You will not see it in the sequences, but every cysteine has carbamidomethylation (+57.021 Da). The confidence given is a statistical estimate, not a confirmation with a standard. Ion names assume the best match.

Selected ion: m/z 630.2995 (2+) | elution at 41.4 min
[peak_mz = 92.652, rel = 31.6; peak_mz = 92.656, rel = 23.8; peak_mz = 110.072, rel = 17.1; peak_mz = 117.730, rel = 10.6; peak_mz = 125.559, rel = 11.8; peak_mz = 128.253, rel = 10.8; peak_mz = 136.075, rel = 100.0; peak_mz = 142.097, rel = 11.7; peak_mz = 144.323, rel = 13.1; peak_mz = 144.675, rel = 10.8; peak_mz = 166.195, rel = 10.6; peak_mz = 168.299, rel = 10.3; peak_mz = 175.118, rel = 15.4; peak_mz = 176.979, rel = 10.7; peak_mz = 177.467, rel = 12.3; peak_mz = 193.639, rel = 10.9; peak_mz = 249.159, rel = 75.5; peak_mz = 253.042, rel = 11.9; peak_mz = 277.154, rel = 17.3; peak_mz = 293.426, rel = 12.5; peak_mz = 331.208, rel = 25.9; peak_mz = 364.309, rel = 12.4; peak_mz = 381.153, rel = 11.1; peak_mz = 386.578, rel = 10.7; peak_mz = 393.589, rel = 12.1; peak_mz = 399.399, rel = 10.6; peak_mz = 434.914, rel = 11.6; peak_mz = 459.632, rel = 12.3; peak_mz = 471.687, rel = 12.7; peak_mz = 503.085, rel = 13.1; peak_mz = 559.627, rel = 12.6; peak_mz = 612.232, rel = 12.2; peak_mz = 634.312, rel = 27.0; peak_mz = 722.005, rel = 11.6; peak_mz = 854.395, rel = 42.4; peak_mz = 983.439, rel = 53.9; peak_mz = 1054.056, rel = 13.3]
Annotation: Imm-Y = 136.075 | a2 = 249.159 | y9 = 983.439 | y8 = 854.395 | y6 = 634.312 | y3 = 331.208 | b2 = 277.154 | y1 = 175.118
Possible identities:
#1 YIEGYSTDGVR | almost certain
PTMs: none
Calculated mass: 1258.5830 Da
Explained intensity: 49%
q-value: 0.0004
Source protein: Pre-mRNA-processing factor 39 (PRPF39, A0A671YNW2)
Position in protein: 510-520
Protein's organism: Sparus aurata
Order not shown by the fragments: Y1-I2, G4-Y5, S6-D8, G9-V10

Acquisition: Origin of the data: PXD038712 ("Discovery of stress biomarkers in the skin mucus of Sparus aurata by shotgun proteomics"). Sample source (organism): Sparus aurata. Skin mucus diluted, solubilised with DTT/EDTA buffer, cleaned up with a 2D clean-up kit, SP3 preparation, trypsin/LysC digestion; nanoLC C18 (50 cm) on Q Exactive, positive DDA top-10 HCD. Sample details: material: skin mucus; treatment: hypoxia. enzyme=trypsin. MS used: Q Exactive.